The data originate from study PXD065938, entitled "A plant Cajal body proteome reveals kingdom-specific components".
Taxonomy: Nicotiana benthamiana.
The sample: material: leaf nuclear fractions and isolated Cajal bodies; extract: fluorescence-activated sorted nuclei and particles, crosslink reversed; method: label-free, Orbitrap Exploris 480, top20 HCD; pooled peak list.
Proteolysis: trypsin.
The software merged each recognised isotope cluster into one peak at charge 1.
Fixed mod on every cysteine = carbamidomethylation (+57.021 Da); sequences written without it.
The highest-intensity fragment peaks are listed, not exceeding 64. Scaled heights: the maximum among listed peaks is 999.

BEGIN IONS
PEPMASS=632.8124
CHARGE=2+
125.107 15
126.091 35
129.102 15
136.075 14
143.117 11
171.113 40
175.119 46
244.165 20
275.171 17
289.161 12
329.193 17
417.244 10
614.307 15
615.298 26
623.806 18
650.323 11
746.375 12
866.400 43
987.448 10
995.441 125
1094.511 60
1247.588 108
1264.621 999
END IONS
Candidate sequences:
* [Acetyl]-KVESEAEQFR, 0.90
Formula: C54H85N15O20 | Precursor error: +0.6 ppm | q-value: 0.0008 | Observed mass: 1263.610 Da
Fragment annotation: 143.117 = a1+, 171.113 = b1+, 175.119 = y1+, 615.298 = b5+, 623.806 = precursor-H2O++, 650.323 = y5+, 866.400 = y7+, 995.441 = y8+, 1094.511 = y9+, 1264.621 = precursor+